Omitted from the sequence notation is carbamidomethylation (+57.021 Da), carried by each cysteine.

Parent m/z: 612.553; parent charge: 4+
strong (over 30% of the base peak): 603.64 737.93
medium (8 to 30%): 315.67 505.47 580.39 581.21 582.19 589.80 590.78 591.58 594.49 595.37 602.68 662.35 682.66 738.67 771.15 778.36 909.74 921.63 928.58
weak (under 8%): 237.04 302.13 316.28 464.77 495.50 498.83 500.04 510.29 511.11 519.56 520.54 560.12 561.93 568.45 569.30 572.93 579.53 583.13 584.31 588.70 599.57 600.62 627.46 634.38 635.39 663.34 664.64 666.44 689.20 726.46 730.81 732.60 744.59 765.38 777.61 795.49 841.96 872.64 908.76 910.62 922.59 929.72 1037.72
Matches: {"HVFGQPVKNDQCYEDIRVSR": 0.99}
Mods: only the fixed ones; Elemental formula: C105H163N33O33S; Monoisotopic mass: 2446.1812 Da; Share of listed intensity explained: 18%; Protein's organism: Mus musculus; Order not fixed by the main ion series: F3-Q5, K8-D15, I16-R20
Assigned peaks: 237.04 -> b2 | 315.67 -> y5^2 | 569.30 -> b5 | 666.44 -> b6 | 737.93 -> y18^3 | 765.38 -> b7 | 771.15 -> y19^3 | 841.96 -> y13^2 | 909.74 -> b15^2

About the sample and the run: The sample was taken from Mus musculus. Sample details: strain: 4T1; material: extracellular vesicles; treatment: paclitaxel; time: 72 h; medium: EV-depleted medium with 5% FBS. These spectra were measured on LTQ Orbitrap Elite. Fragment masses are of low resolution, good to about 0.5 m/z.